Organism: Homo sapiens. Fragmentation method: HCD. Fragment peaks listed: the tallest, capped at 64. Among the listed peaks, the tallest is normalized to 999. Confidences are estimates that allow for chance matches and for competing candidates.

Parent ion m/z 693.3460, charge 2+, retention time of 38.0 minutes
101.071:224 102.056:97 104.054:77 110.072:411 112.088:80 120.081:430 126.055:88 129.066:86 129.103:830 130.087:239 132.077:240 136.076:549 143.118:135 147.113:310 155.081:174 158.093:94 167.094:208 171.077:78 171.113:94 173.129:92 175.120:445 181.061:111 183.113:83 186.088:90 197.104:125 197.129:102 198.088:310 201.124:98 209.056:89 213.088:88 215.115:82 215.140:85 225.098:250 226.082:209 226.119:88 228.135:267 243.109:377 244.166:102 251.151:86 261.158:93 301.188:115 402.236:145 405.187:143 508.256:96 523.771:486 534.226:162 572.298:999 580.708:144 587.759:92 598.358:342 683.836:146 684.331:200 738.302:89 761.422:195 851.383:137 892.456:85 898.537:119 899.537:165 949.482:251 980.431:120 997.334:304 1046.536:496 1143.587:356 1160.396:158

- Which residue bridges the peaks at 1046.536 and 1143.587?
  Delta = 97.051; match: proline (P) (residue mass 97.053).

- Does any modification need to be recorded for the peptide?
  The answer is no.

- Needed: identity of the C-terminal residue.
  K = lysine.

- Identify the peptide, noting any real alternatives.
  {"QNPPGMYPVTGPK": "99%"}

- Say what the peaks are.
  y(1) 147.11, y(2) 244.17, y(3) 301.19, y(4) 402.24, y(6) 598.36, y(7) 761.42, y(8) 892.46, y(9) 949.48, y(10) 1046.54, y(10)++ 523.77, y(11) 1143.59, y(11)++ 572.30, b(2) 243.11, y(1)-H2O 129.10, y(1)-NH3 130.09, b(2)-H2O 225.10, b(2)-NH3 226.08, a(1) 101.07, a(2) 215.12, PG internal 155.08, VT-CO internal 173.13, VT-H2O internal 183.11, PV internal 197.13, VT internal 201.12, Imm-M 104.05, Imm-Y 136.08

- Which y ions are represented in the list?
  y1, y2, y3, y4, y6, y7, y8, y9, y10 and y11.

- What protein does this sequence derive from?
  Lipoma-preferred partner (LPP, Q93052), residues 340 to 352.